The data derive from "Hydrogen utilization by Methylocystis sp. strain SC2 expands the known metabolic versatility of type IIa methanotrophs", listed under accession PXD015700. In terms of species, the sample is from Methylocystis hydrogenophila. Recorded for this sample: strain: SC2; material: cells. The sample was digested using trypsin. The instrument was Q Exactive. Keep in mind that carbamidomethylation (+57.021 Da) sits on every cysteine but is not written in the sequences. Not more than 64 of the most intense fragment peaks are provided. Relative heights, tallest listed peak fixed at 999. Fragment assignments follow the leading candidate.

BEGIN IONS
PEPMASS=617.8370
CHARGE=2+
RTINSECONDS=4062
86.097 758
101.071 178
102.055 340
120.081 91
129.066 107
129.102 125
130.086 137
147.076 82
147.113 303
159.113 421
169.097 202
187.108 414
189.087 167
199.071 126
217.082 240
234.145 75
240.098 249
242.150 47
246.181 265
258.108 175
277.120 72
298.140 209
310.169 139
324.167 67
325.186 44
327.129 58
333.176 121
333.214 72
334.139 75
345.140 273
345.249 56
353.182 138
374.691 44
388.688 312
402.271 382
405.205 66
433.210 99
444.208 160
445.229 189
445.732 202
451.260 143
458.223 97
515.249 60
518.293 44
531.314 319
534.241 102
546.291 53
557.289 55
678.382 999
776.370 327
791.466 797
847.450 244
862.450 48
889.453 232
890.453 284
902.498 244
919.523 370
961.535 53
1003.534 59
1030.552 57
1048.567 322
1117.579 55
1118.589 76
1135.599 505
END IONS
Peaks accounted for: 147.113: y1, 246.181: y2, 345.249: y3, 402.271: y4, 531.314: y5, 678.382: y6, 791.466: y7, 919.523: y8, 1048.567: y9, 1135.599: y10, 187.108: b2, 444.208: b4, 557.289: b5, 129.102: y1-H2O, 130.086: y1-NH3, 902.498: y8-NH3, 451.260: y8-H2O++, 1030.552: y9-H2O, 1117.579: y10-H2O, 169.097: b2-H2O, 298.140: b3-H2O, 159.113: a2, 189.087: internal SE-CO, 199.071: internal SE-H2O, 217.082: internal SE, 240.098: internal EQ-H2O, 242.150: internal QL, 258.108: internal EQ, 277.120: internal FE, 327.129: internal SEQ-H2O, 334.139: internal FEG, 345.140: internal SEQ, 433.210: internal FEGV, 458.223: internal SEQL, 86.097: L/I immonium, 101.071: Q immonium, 102.055: E immonium, 120.081: F immonium, 1118.589: y10-H2O 13C
Putative IDs:
1. VSEQLFEGVVK, 99%
Formula: C56H91N13O18
Mass error: -0.9 ppm
Matched intensity: 75%
Bond coverage: 10 of 10
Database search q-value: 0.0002
From protein: Bacterioferritin (bfr, A0A3G8M880)
Measured neutral mass: 1233.659 Da
Residues the ladder does not order: none